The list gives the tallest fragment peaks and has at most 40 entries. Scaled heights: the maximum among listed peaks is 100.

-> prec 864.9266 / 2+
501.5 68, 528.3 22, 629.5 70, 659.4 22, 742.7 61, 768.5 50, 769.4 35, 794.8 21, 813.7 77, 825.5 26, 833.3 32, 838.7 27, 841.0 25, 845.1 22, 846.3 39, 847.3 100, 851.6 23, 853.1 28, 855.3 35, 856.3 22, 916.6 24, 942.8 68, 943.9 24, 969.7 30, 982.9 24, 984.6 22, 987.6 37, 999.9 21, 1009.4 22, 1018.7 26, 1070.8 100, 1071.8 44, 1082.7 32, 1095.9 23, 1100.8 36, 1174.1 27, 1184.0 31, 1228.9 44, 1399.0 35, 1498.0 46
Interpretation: EDGDEIQEALQGLVGR
Reliability: 0.99
Runners-up: none close
Modified residues: none
Elemental formula: C71H117N21O29
Monoisotopic mass: 1727.8326 Da
Precursor mass error: +3.5 ppm
Bonds covered: 9 of 15
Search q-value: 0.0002
Protein: Uncharacterized protein GRXc5-1 (GRXc5-2, D8RV58)
Taxon: Selaginella moellendorffii
Residues whose order the peaks leave open: E1-E5, G12-L13, G15-R16
Annotation: 501.5 = y5 | 528.3 = b5-H2O | 629.5 = y6 | 659.4 = b6 | 742.7 = y7 | 813.7 = y8 | 916.6 = b8 | 942.8 = y9 | 943.9 = y9 M+1 | 969.7 = b9-H2O | 987.6 = b9 | 1070.8 = y10 | 1071.8 = y10 M+1 | 1082.7 = b10-H2O | 1100.8 = b10 | 1184.0 = y11 | 1228.9 = b11 | 1399.0 = b13 | 1498.0 = b14

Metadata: The sample was sourced from Selaginella moellendorffii. Experimental condition: run type: fraction series; material: green tissue; extract: native protein extract, size exclusion chromatography; fraction: SEC fraction 20. Peptides were generated by digestion with trypsin. MS used: Orbitrap Fusion Lumos. Fragment tolerance: 0.5 m/z.